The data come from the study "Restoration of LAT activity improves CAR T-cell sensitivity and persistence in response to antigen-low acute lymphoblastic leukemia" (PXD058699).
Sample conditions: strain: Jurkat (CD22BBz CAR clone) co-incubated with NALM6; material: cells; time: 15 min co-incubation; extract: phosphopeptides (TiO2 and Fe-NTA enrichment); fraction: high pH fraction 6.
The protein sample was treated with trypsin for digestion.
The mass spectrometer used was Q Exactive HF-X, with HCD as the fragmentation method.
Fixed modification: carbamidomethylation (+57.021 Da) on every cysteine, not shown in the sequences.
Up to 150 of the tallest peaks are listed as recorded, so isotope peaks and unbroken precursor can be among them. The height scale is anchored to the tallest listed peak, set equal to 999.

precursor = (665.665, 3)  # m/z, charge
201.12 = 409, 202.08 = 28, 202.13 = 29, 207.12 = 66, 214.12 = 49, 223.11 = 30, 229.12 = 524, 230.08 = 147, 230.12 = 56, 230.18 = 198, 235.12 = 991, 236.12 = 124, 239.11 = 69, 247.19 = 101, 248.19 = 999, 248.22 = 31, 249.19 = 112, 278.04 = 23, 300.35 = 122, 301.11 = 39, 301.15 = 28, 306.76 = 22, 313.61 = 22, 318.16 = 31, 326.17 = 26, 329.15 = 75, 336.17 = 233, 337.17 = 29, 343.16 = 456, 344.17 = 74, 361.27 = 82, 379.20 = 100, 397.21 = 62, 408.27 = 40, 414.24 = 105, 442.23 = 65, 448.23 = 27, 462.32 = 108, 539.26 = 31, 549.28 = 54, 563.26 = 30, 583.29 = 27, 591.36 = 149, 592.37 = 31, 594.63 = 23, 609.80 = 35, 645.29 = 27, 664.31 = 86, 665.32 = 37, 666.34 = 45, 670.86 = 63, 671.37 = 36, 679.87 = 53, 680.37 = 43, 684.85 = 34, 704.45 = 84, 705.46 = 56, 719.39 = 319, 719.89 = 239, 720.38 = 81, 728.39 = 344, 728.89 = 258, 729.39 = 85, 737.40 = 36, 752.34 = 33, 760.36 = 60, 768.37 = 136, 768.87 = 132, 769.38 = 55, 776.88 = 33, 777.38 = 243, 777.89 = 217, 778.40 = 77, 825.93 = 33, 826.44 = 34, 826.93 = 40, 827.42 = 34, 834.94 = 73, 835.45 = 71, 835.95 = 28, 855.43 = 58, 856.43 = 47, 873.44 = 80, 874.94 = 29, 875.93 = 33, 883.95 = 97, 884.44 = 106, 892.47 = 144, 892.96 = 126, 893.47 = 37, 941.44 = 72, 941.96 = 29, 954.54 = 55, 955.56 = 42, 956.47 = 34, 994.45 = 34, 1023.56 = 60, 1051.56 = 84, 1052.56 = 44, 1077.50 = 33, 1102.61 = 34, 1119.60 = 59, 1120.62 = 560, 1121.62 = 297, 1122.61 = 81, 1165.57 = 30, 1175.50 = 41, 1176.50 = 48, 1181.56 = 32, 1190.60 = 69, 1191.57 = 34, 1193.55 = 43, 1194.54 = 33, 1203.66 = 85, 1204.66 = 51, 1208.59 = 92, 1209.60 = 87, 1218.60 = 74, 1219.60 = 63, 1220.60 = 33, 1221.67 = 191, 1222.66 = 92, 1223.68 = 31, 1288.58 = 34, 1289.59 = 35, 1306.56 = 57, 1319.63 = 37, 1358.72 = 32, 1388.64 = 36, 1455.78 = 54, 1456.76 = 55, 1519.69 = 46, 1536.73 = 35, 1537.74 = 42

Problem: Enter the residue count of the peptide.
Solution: Residue count: 17.

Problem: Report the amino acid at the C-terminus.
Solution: Lysine [K].

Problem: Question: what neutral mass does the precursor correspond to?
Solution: The m/z less the proton mass (1.00728), all multiplied by 3, is 1993.973 Da.

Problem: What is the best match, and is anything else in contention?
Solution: LDNVPHTPS[Phospho]SYIETLPK[Label:2H(4)]
Probability: 85%
Alternatives: LDNVPHTPSS[Phospho]YIETLPK[Label:2H(4)] (prob. 15%)

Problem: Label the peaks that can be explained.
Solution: 248.19 (y2 +PK[Label:2H(4)]); 361.27 (y3 +L); 462.32 (y4 +T); 591.36 (y5 +E); 704.45 (y6 +I); 954.54 (y8 +SY); 1218.60 (y10 +PS[Phospho]); 609.80 (y10^2+); 1319.63 (y11 +T); 883.95 (y15^2+); 941.44 (y16^2+ +D); 229.12 (b2 +LD); 343.16 (b3 +N); 442.23 (b4 +V); 777.38 (b7 +PHT); 230.18 (y2-18); 1023.56 (y9-98); 1120.62 (y10-98); 1221.67 (y11-98); 1358.72 (y12-98); 679.87 (y12-98^2+); 1455.78 (y13-98); 728.39 (y13-98^2+); 768.37 (y13-18^2+); 834.94 (y15-98^2+); 874.94 (y15-18^2+); 892.47 (y16-98^2+); 760.36 (b7-17); 1193.55 (b11-98); 1536.73 (b14-98); 201.12 (a2); 414.24 (a4); 202.08 (int. DN-28); 207.12 (int. PH-28); 214.12 (int. NV); 230.08 (int. DN); 235.12 (int. PH); 239.11 (int. HT); 318.16 (int. PHT-18); 329.15 (int. DNV); 336.17 (int. PHT); 448.23 (int. NVPH); 202.13 (a2 iso1); 230.12 (b2 iso1); 236.12 (int. PH iso1); 249.19 (y2 iso1); 337.17 (int. PHT iso1); 344.17 (b3 iso1); 592.37 (y5 iso1); 705.46 (y6 iso1); 728.89 (y13-98^2+ iso1); 729.39 (y13-98^2+ iso2); 768.87 (y13-18^2+ iso1); 769.38 (y13-18^2+ iso2); 835.45 (y15-98^2+ iso1); 835.95 (y15-98^2+ iso2); 892.96 (y16-98^2+ iso1); 893.47 (y16-98^2+ iso2); 1121.62 (y10-98 iso1); 1219.60 (y10 iso1); 1220.60 (y10 iso2); 1537.74 (b14-98 iso1)

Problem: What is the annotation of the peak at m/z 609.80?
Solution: Ion: y10^2+. m/z: 609.80. Corresponds to the last 10 residues (PSSYIETLPK), charge 2+.

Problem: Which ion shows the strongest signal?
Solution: m/z 248.19: y2, the last 2 residues (PK), charge 1+.

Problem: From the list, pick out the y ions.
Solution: y2, y3, y4, y5, y6, y8, y10, y11, y15 and y16.

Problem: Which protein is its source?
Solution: Nucleosome assembly protein 1-like 4 (NAP1L4, Q99733), residues 45 to 61.